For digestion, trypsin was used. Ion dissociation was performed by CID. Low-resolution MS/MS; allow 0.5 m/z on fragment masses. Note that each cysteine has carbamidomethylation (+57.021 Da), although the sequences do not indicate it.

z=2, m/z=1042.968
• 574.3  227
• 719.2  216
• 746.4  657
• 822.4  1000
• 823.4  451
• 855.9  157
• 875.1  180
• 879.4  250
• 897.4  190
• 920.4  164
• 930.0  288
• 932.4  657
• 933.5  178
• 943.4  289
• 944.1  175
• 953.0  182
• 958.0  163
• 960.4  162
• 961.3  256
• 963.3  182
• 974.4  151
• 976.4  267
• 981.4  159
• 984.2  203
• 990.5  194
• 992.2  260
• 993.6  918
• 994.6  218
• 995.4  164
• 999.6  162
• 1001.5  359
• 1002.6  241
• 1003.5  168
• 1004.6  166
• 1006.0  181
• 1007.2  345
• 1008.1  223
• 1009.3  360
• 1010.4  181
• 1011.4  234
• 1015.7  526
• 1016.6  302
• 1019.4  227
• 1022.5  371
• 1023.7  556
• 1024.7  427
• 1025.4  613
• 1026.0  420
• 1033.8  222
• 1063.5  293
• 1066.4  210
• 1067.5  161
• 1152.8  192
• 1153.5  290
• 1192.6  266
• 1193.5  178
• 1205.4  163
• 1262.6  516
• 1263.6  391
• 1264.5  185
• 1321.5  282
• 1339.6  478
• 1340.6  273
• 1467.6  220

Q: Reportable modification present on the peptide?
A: None.

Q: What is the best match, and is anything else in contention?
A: AQTSTEQFEMWGDGLQTR, 0.99

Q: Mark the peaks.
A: 574.3 y(5), 746.4 y(7), 932.4 y(8), 933.5 y(8) M+1, 943.4 y(16)++, 1022.5 b(9), 1063.5 y(9), 1153.5 b(10), 1192.6 y(10), 1193.5 y(10) M+1, 1321.5 b(11)-H2O, 1339.6 y(11), 1340.6 y(11) M+1, 1467.6 y(12)